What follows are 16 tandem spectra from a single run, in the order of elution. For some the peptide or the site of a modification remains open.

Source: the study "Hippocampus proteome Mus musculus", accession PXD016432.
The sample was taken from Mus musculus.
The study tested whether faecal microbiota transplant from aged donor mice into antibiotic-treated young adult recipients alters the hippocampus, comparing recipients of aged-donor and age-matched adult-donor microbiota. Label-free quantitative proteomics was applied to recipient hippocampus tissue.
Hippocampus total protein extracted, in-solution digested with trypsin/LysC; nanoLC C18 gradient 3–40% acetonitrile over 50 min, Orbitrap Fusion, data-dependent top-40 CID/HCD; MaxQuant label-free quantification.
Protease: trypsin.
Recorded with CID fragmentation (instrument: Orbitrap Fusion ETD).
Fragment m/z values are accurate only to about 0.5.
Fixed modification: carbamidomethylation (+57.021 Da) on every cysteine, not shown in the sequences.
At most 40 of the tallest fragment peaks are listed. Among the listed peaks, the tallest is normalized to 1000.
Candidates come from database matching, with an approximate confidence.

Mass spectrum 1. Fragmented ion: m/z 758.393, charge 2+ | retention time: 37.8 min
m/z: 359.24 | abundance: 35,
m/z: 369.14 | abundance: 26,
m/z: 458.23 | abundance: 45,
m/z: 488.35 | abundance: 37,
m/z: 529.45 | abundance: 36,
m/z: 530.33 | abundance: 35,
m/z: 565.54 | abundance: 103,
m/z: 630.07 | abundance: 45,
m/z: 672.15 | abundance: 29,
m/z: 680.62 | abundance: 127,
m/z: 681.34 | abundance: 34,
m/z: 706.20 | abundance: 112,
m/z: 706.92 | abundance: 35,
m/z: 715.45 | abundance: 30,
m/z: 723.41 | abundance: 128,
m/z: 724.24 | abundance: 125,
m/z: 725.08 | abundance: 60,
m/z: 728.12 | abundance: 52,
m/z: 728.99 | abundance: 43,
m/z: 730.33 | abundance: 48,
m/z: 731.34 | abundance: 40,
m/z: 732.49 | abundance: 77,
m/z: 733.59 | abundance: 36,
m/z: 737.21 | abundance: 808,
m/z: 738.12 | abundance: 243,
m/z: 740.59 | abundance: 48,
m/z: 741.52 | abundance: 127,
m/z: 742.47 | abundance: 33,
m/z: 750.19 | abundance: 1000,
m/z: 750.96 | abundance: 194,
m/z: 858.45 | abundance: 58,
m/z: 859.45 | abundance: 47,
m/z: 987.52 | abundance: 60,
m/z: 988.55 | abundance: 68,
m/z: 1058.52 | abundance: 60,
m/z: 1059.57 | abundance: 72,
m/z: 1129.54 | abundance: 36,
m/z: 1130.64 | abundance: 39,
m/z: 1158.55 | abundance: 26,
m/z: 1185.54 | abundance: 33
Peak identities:
y4	488.35
y6	730.33
y7	858.45
y8	987.52
y9	1058.52
y10++	565.54
y12++	680.62
b4	458.23
b3-H2O	369.14
precursor-NH3++	750.19
Sequence: [+43.0058]-LTEAAEQNKEAIR
Confidence: 85%
Lower-ranked matches: none close
Modifications: carbamylation on the N-terminus
Theoretical neutral mass: 1514.7689 Da
Explained intensity: 36%
From protein: Neurofilament medium polypeptide (Nefm, P08553)
Residues: 297-309
Protein's organism: Mus musculus
Precursor neutral mass: 1514.771 Da

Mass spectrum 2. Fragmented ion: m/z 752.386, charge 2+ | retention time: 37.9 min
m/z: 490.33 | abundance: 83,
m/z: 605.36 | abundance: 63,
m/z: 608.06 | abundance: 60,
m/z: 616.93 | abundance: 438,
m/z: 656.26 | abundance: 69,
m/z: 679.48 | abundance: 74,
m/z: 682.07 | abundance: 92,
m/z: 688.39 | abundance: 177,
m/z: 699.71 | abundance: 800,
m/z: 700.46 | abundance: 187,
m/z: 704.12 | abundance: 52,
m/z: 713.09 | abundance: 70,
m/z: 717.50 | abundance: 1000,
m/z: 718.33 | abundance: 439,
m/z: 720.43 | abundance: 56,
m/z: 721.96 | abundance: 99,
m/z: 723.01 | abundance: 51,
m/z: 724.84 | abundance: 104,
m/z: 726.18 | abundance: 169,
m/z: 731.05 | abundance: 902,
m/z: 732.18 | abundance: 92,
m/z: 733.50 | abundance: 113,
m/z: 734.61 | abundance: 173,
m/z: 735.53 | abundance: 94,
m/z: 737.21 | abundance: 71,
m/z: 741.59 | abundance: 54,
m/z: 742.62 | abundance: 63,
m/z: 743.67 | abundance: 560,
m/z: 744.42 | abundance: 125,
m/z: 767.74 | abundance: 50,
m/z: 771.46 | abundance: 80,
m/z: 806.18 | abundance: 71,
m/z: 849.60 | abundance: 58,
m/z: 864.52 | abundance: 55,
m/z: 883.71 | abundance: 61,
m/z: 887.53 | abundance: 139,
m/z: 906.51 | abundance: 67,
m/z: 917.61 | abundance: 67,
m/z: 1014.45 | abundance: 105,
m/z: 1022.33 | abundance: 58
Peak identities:
y4	490.33
y5	605.36
y6	733.50
y10++	616.93
b5	656.26
b6	771.46
b8	1014.45
precursor-H2O++	743.67
Sequence: [+43.0058]-LDLRDDKDTIEK
Confidence: 70%
Lower-ranked matches: none close
Precursor neutral mass: 1502.757 Da

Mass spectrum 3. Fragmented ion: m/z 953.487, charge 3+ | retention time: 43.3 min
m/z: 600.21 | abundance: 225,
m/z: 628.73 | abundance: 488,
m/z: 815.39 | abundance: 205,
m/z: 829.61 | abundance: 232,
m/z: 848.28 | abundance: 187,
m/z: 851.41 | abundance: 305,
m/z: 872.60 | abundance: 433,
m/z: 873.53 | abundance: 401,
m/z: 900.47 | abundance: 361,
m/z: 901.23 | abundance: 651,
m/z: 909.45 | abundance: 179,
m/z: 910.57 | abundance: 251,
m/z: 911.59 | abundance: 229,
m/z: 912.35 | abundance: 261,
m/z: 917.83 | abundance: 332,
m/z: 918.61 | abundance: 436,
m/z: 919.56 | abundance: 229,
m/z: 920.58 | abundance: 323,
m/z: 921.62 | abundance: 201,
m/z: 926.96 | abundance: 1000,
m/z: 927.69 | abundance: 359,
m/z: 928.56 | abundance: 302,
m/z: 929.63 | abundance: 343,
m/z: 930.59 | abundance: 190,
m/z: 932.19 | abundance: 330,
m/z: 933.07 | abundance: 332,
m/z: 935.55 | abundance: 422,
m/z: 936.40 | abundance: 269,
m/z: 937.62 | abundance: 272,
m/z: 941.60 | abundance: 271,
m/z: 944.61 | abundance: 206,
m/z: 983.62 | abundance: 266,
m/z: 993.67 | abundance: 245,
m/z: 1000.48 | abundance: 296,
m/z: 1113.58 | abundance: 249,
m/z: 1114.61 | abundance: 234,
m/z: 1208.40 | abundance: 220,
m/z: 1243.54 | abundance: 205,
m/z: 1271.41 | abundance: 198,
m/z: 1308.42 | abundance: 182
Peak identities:
y8	815.39
y9	872.60
y10	1000.48
y11	1113.58
y25+++	910.57
b18++	993.67
b24++	1243.54
y18-H2O++	944.61
b9-NH3	935.55
b17++ or y26+++	929.63
b9-NH3 13C	936.40
Sequence: AGIPKEEVKEVYMGNVIQGGEGQAPTR picked at isotope +1
Confidence: 30%
Lower-ranked matches: AGIPKEEVKEVYMGN[+0.9840]VIQGGEGQAPTR (25%)
Precursor neutral mass: 2857.439 Da (M+1 peak)

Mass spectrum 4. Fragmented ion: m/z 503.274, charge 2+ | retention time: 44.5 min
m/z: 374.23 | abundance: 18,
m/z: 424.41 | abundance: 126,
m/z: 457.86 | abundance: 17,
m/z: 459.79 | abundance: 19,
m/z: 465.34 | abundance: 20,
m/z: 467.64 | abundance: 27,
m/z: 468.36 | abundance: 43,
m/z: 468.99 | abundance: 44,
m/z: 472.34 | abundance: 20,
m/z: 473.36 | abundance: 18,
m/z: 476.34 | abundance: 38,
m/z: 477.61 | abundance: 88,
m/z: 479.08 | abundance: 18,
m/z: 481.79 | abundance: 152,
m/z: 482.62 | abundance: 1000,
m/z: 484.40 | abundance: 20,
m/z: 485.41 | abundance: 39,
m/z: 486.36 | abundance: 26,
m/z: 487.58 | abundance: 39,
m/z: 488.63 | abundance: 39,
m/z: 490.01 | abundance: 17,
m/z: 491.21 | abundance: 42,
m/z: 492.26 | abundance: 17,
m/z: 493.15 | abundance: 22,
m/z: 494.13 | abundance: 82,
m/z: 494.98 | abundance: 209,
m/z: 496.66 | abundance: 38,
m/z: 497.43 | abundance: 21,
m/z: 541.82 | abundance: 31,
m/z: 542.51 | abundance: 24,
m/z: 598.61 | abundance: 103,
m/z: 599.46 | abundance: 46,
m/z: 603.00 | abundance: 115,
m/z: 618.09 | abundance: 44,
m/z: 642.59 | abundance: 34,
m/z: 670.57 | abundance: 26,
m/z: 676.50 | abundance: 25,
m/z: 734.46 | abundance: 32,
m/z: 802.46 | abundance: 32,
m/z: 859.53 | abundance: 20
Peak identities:
y6	734.46
y7++	424.41
precursor-H2O++	494.13
Sequence: [+43.0058]-DLSQMLKK
Confidence: 70%
Lower-ranked matches: none close
Precursor neutral mass: 1004.533 Da

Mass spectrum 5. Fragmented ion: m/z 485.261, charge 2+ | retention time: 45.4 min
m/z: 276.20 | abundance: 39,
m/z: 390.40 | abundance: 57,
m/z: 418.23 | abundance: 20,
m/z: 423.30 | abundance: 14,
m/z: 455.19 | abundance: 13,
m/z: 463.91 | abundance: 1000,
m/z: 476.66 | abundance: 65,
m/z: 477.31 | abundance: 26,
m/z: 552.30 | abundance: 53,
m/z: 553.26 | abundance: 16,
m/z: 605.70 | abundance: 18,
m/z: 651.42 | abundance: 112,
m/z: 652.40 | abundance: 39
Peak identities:
y3	423.30
y4	552.30
y5	651.42
b3	418.23
y4 13C	553.26
y5 13C	652.40
Sequence: [+43.0058]-FKVETFR
Confidence: 85%
Lower-ranked matches: none close
Modifications: carbamylation on the N-terminus
Theoretical neutral mass: 968.5080 Da
Explained intensity: 17%
From protein: Phosphatidylethanolamine-binding protein 1 (Pebp1, P70296)
Residues: 149-155
Protein's organism: Mus musculus
Precursor neutral mass: 968.507 Da

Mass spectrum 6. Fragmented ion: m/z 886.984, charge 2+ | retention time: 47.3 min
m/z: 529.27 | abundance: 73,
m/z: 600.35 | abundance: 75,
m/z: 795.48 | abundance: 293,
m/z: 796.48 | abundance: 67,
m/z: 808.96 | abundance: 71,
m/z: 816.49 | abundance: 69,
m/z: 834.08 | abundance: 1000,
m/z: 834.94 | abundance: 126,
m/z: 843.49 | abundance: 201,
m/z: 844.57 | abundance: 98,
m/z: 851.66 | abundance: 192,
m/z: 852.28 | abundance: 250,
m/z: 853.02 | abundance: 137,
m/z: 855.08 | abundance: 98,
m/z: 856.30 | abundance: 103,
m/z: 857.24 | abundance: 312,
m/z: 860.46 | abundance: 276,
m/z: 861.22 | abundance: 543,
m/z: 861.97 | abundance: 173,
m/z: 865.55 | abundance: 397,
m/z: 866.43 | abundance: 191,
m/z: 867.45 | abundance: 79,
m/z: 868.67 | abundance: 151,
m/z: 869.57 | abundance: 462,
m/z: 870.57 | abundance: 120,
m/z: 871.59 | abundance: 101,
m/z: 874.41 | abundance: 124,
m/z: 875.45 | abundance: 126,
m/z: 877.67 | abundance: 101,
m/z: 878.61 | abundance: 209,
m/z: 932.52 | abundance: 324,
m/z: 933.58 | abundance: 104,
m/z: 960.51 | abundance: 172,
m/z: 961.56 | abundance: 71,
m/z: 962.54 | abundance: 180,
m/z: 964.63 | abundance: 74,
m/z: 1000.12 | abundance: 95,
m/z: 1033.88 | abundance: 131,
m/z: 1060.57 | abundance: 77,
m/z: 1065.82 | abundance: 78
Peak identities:
y6	795.48
y7	932.52
y8	1060.57
y14++	808.96
b5	529.27
b6	600.35
b9-H2O	960.51
y6 13C	796.48
y7 13C	933.58
Sequence: [+43.0058]-ITAAEALKHPWISHR
Confidence: 35%
Lower-ranked matches: none close
Precursor neutral mass: 1771.953 Da

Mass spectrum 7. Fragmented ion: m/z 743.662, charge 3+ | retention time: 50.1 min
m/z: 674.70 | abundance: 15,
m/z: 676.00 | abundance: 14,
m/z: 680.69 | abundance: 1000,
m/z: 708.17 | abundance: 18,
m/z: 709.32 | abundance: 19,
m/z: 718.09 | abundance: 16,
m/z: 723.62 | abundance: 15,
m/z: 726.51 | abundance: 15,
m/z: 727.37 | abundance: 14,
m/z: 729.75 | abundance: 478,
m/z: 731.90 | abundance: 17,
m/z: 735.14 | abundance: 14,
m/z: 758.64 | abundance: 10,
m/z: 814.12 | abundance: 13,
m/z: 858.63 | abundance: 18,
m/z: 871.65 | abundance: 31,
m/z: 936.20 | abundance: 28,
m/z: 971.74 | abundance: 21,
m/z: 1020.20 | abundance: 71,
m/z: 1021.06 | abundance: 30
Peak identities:
y15++	871.65
y16++	936.20
y17++	971.74
y18++	1020.20
y18+++ or b12-H2O++	680.69
Sequence: [+43.0058]-FPAEDEFPDLSSHNNHMAK
Confidence: 40%
Lower-ranked matches: none close
Precursor neutral mass: 2227.964 Da

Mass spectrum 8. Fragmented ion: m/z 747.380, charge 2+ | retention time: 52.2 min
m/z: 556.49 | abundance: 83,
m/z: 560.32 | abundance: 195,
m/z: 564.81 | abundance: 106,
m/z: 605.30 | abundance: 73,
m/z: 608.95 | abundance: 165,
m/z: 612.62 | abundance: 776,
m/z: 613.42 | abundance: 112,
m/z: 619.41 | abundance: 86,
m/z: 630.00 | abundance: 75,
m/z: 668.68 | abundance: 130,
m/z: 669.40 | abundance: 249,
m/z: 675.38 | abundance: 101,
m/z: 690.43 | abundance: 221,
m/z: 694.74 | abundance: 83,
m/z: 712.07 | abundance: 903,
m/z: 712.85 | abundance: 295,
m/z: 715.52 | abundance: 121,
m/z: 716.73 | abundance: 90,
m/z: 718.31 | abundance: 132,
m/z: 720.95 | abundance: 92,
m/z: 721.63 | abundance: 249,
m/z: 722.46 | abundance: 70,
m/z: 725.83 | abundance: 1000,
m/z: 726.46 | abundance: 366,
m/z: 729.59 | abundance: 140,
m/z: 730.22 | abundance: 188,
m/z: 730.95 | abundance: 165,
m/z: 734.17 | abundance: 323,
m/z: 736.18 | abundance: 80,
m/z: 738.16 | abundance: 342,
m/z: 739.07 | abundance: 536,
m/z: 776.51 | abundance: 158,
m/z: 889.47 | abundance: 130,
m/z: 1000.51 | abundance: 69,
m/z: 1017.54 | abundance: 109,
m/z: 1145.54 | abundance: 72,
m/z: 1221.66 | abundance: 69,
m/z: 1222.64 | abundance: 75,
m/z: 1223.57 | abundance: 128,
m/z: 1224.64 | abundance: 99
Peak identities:
y4	560.32
y5	675.38
y6	776.51
y7	889.47
y8	1017.54
y9	1145.54
y10++	608.95
b5	605.30
b6	718.31
y8-NH3	1000.51
y11++ or a6	690.43
precursor-H2O++	738.16
Sequence: [+43.0058]-AYAQQLTDWAKR
Confidence: 80%
Lower-ranked matches: none close
Precursor neutral mass: 1492.745 Da

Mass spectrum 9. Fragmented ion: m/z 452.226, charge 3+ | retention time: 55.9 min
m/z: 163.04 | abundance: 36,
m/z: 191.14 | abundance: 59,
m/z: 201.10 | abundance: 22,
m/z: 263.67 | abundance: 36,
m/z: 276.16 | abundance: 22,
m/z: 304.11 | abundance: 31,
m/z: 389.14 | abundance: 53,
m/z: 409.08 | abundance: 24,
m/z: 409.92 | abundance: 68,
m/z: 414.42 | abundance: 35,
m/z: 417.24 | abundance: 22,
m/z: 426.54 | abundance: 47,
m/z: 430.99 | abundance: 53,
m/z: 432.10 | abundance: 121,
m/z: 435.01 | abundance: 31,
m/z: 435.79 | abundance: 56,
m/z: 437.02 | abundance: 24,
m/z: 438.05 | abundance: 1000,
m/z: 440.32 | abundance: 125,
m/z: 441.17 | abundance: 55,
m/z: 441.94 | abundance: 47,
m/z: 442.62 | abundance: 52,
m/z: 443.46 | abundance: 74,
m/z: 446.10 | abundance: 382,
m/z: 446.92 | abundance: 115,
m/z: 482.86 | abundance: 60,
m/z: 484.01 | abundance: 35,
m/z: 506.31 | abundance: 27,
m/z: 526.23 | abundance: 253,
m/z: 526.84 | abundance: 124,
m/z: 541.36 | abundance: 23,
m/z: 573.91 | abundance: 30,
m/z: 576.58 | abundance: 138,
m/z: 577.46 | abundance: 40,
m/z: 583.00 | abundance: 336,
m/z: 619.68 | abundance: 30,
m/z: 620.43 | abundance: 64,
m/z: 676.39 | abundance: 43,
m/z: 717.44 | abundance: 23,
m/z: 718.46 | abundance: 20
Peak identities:
y7++	482.86
y9++	583.00
b1	191.14
b2	304.11
a1	163.04
y4 or y8++	526.23
precursor-H2O+++	446.10
Sequence: [+43.0058]-FLSHWDHITR
Confidence: 85%
Lower-ranked matches: none close
Modifications: carbamylation on the N-terminus
Theoretical neutral mass: 1353.6578 Da
Explained intensity: 30%
Precursor neutral mass: 1353.656 Da

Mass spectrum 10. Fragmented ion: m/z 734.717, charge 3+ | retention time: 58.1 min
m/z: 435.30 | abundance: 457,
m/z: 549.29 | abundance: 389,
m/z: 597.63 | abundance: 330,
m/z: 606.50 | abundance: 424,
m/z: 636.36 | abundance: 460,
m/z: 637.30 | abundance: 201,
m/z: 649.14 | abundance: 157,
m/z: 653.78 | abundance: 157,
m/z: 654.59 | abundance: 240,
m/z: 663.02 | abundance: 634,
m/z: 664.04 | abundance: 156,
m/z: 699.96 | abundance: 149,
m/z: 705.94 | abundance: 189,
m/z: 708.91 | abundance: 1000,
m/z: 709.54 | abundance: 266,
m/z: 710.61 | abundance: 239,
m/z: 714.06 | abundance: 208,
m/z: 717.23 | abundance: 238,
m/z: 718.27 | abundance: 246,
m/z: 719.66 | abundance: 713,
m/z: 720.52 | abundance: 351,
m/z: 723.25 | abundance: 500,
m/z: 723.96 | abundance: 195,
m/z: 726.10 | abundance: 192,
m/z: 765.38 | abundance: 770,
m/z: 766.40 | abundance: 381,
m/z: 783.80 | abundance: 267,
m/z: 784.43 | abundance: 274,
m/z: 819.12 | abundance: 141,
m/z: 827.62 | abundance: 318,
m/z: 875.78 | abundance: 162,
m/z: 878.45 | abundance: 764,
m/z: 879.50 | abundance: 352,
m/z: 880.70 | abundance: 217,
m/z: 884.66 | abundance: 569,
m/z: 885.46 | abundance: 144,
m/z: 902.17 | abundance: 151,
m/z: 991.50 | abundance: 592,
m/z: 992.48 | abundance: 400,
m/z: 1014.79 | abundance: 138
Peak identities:
y3	435.30
y4	549.29
y5	636.36
y6	765.38
y7	878.45
y8	991.50
b10++	606.50
b11++	663.02
b12++	719.66
b13++	783.80
b14++	827.62
b15++	884.66
b17++	1014.79
y5 13C	637.30
y6 13C	766.40
y7 13C	879.50
y8 13C	992.48
Sequence: [+43.0058]-RKDPELWGSVLLESNPYR
Confidence: 85%
Lower-ranked matches: none close
Modifications: carbamylation on the N-terminus
Theoretical neutral mass: 2201.1229 Da
Explained intensity: 57%
Precursor neutral mass: 2201.129 Da

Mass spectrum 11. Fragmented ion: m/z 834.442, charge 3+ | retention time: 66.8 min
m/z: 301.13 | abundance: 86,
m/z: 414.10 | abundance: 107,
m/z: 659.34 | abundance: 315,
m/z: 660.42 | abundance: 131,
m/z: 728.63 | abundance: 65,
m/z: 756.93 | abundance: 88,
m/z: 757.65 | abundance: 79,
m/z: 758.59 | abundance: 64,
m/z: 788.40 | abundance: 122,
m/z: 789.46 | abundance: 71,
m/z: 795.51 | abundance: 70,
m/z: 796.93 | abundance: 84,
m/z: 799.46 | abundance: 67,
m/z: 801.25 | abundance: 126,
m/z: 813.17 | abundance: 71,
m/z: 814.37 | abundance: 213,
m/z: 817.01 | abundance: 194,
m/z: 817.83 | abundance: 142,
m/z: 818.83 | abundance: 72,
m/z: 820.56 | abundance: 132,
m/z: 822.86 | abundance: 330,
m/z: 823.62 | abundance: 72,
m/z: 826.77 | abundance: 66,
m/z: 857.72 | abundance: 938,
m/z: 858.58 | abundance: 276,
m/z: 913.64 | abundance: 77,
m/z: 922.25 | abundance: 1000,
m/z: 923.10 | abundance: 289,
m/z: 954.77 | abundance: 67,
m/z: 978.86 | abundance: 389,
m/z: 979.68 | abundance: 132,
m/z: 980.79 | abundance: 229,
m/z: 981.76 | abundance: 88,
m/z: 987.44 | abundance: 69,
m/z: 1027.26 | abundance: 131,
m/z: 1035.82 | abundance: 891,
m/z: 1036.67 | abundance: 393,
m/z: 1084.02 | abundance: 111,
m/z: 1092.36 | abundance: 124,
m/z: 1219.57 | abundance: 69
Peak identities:
y16++	857.72
y17++	922.25
y18++	978.86
y19++	1035.82
y20++	1092.36
y20+++	728.63
y21+++	757.65
y22+++	801.25
b6	659.34
b7	788.40
b3-H2O	301.13
b4-H2O	414.10
b6 13C	660.42
b7 13C	789.46
Sequence: [+43.0058]-GMSLNLEPDNVGVVVFGNDKLIK
Confidence: 35%
Lower-ranked matches: none close
Precursor neutral mass: 2500.304 Da

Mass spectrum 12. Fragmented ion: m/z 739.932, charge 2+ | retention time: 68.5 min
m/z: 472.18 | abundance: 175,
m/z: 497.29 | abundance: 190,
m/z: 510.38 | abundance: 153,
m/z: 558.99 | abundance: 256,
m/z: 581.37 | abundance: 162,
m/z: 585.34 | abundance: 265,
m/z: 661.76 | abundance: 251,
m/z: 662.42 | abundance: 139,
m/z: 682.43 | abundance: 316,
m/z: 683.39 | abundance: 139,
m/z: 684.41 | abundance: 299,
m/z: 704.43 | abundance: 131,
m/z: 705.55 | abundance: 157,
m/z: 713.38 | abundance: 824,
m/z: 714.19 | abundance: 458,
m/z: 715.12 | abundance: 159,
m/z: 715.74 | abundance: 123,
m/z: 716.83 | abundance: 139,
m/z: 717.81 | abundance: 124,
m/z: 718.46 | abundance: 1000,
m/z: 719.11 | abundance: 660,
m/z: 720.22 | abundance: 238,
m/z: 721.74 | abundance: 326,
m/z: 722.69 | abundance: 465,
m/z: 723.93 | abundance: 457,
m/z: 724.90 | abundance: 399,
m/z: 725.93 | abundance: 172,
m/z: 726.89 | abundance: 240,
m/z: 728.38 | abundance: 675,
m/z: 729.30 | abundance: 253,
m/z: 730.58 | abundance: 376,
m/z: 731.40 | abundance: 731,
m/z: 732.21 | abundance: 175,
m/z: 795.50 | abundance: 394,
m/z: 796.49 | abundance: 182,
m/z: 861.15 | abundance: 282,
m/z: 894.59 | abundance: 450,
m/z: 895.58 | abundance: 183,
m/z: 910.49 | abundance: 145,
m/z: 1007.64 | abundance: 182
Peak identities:
y4	510.38
y5	581.37
y6	682.43
y7	795.50
y8	894.59
y9	1007.64
b4	472.18
b5	585.34
b6	684.41
y6 13C	683.39
y7 13C	796.49
y8 13C	895.58
Sequence: [+43.0058]-IGEEIVITAHILK
Confidence: 35%
Lower-ranked matches: none close
Precursor neutral mass: 1477.849 Da

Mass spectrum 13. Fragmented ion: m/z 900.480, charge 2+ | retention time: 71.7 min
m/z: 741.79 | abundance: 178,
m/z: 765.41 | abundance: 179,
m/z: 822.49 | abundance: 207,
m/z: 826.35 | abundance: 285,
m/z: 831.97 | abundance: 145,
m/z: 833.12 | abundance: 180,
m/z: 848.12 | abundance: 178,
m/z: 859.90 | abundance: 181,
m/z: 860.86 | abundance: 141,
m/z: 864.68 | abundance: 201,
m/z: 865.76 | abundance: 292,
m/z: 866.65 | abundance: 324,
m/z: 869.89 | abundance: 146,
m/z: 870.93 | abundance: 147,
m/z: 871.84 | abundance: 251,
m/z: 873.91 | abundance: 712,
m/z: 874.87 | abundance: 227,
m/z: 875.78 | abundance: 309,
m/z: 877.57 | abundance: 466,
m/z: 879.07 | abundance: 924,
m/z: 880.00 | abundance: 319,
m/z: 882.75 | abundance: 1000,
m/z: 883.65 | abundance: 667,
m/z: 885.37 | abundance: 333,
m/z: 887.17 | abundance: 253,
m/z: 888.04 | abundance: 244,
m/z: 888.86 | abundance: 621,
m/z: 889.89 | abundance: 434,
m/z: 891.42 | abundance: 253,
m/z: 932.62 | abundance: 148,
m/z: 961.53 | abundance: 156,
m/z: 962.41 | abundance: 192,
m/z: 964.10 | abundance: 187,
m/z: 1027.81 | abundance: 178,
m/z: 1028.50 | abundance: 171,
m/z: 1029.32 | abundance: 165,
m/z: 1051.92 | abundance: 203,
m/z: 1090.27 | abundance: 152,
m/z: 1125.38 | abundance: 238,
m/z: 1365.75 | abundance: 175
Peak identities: nothing assigned
Sequence: unidentified
Precursor neutral mass: 1798.945 Da

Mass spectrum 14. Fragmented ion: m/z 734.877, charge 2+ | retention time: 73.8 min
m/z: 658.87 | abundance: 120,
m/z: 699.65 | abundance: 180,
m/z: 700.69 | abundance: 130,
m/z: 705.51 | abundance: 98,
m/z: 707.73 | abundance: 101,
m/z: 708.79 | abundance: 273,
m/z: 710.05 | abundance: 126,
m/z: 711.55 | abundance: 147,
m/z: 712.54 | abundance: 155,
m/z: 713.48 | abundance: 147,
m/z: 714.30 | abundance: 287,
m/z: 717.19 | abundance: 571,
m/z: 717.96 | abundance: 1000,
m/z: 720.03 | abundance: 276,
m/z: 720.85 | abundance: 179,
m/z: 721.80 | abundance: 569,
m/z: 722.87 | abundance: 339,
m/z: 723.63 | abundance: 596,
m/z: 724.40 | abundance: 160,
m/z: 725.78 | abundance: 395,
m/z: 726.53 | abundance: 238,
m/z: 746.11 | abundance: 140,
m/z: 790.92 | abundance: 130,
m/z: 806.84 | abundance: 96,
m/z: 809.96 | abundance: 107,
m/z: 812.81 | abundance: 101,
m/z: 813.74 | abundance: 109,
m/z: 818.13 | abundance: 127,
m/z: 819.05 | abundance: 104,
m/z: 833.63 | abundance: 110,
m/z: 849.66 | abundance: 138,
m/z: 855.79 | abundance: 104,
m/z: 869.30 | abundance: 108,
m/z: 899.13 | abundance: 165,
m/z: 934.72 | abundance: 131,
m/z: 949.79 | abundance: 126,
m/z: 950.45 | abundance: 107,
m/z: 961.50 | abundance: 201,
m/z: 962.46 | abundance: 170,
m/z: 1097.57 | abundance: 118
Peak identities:
y8	950.45
b6	746.11
precursor-H2O++	725.78
Sequence: [+43.0058]-NTLFNLSNFLDK
Confidence: 25%
Lower-ranked matches: none close
Precursor neutral mass: 1467.739 Da

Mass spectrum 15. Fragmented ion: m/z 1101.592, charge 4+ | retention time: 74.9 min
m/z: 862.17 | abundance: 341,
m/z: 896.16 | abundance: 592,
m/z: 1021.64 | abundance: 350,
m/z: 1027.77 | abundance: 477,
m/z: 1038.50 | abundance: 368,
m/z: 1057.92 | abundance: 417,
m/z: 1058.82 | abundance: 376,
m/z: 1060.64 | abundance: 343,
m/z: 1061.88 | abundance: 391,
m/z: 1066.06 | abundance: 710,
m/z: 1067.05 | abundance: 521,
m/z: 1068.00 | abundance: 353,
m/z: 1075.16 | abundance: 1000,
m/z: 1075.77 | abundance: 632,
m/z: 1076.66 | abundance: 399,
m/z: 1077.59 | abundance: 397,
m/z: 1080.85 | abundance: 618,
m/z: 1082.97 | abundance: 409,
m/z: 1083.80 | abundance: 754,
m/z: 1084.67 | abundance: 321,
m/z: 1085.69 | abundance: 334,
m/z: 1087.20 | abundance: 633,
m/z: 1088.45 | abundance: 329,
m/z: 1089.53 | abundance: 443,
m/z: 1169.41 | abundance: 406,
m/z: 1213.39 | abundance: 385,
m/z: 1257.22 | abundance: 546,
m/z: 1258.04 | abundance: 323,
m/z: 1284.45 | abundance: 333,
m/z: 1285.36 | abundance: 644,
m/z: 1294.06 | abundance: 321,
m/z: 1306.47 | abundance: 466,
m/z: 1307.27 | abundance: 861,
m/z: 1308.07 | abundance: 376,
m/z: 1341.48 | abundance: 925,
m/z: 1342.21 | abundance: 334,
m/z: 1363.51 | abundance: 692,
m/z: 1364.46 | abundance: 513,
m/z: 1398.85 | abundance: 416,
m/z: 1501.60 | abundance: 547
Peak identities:
y23++	1363.51
b23++	1284.45
Sequence: ERLEPIVLQNGQSLVLPCRPPIGLPPAIIFWMDNSFQR picked at isotope +2
Confidence: 45%
Lower-ranked matches: ERLEPIVLQN[+0.9840]GQSLVLPCRPPIGLPPAIIFWMDNSFQR picked at isotope +1 (5%); ERLEPIVLQNGQSLVLPCRPPIGLPPAIIFWMDN[+0.9840]SFQR picked at isotope +1 (5%)
Either deamidation, or the instrument picked a heavier isotope.
Precursor neutral mass: 4402.339 Da (M+2 peak)

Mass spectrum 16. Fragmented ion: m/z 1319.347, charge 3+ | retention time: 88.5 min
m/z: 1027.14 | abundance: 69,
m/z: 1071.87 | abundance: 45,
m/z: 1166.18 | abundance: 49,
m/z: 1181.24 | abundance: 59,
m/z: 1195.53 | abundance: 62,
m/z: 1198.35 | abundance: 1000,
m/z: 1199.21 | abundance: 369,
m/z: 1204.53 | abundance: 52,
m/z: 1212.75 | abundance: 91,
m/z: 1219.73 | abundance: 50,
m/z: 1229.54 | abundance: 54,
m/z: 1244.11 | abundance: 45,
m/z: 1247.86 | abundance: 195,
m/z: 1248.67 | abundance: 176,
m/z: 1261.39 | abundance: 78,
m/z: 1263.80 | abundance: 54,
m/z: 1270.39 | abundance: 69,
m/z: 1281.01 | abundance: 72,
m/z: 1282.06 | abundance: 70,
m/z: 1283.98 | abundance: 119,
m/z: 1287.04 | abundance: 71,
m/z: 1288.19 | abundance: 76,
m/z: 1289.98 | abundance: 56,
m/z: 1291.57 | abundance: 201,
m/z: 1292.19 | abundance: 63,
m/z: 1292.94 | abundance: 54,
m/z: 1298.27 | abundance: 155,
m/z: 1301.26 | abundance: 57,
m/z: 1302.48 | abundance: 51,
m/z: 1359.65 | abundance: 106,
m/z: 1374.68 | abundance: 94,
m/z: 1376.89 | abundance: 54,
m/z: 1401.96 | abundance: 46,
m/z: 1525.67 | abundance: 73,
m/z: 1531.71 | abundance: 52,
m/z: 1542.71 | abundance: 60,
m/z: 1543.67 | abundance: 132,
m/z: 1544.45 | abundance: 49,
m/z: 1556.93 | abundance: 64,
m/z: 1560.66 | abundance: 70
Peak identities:
y10	1212.75
y11	1359.65
y21++	1198.35
y22++	1247.86
y23++	1291.57
b11	1204.53
b13	1374.68
b15	1560.66
Sequence: FADVLGLEEETLGSVPSPACALLLLFPLTAQHENFR picked at isotope +1
Confidence: 45%
Lower-ranked matches: none close
Precursor neutral mass: 3955.019 Da (M+1 peak)